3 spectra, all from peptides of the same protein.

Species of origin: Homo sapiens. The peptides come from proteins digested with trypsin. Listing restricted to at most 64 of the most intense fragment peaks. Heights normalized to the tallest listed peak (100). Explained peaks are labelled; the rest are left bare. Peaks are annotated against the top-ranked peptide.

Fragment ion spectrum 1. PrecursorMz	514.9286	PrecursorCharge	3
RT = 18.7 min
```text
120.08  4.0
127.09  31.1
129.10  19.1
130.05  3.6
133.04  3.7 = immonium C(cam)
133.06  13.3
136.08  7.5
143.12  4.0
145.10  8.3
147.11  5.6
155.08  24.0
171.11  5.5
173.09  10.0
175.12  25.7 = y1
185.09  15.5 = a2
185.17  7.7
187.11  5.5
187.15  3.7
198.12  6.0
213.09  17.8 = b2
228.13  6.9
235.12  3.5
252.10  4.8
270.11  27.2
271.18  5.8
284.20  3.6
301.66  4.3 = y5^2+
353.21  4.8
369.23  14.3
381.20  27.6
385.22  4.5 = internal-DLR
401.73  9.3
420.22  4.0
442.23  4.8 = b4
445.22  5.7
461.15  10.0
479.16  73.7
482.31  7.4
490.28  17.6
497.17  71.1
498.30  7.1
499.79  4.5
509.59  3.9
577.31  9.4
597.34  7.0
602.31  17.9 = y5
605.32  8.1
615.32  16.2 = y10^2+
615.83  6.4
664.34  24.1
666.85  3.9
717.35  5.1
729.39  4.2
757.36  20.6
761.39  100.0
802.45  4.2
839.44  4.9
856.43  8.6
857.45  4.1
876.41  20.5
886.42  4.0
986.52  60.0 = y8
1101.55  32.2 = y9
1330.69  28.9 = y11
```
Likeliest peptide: DPTKDLRDPAVC(+57.02)R - confident, 99%
Probably co-isolated: TAVC(+57.02)DIPPR/2 at m/z 514.76, with b2 173.09, y3 369.23, y4 482.31, y5 597.34, y6 757.36, y7 856.43

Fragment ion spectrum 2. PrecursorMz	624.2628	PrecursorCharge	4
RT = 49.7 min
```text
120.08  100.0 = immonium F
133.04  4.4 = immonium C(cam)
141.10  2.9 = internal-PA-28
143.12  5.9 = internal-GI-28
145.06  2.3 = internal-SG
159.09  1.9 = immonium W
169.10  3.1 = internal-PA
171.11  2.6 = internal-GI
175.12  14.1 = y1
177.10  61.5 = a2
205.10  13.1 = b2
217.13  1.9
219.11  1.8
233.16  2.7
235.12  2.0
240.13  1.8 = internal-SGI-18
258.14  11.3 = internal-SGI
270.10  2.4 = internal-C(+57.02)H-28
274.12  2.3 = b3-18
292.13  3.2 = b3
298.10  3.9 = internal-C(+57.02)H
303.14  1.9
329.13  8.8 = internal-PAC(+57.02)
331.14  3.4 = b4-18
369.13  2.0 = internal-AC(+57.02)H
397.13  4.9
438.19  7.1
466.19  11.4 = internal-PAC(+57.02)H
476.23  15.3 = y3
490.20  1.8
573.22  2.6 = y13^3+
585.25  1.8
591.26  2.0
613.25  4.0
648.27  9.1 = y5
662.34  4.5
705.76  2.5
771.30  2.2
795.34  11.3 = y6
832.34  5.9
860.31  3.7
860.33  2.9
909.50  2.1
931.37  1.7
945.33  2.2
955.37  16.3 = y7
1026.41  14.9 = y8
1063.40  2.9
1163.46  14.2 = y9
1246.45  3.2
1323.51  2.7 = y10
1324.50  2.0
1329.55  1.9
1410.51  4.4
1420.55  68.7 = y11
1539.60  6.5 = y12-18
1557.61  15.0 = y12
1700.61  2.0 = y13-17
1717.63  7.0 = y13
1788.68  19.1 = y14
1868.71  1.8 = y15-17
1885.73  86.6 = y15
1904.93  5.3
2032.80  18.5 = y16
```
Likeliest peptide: GFSGIFPAC(+57.02)HPC(+57.02)HAC(+57.02)FGDWDR - confident, 99%

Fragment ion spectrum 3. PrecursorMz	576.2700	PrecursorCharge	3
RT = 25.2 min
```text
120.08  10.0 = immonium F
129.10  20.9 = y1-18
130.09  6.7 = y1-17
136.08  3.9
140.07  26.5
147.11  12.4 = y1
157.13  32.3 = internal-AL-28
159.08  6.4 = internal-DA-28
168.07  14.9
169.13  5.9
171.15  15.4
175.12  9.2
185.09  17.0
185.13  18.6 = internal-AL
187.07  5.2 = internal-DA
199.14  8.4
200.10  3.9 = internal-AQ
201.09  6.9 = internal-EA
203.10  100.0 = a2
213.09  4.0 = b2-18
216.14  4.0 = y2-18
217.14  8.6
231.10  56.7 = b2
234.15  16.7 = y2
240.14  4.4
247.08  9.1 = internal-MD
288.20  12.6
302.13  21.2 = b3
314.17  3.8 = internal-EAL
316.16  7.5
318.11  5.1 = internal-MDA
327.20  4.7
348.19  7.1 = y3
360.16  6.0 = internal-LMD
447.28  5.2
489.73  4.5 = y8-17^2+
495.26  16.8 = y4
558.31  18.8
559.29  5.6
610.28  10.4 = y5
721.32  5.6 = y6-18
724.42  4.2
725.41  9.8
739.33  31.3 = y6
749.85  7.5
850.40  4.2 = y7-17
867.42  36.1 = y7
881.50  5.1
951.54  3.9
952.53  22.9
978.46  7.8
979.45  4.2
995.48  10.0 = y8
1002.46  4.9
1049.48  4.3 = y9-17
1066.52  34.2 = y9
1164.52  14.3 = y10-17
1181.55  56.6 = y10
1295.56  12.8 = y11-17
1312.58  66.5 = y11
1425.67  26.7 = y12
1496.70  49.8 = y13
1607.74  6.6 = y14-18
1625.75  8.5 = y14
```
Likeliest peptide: TEALMDAQKEDFNSK - confident, 99%

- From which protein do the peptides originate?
  Laminin subunit beta-2 (LAMB2, P55268).